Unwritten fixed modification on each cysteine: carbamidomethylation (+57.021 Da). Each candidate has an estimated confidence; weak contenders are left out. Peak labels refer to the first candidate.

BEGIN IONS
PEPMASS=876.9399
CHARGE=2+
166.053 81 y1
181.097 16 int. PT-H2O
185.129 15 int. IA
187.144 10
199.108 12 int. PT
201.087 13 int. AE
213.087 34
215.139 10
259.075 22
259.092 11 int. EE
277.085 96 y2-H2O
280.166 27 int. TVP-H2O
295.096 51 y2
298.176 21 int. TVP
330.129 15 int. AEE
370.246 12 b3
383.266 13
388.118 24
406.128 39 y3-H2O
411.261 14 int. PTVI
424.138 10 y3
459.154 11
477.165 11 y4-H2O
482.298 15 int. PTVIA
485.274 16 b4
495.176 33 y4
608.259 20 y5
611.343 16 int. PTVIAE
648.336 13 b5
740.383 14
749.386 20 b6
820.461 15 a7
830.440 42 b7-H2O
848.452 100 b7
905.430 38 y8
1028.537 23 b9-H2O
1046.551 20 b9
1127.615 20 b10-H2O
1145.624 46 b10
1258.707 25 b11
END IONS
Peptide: KQIDYTVPTVIAEEM[Oxidation] (confidence 0.99)
Elemental formula: C77H125N17O27S
Precursor error: +0.1 ppm
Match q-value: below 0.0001
Protein's organism: Mus musculus

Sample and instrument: The experiment did not involve protease digestion of the sample. Acquired on Q Exactive.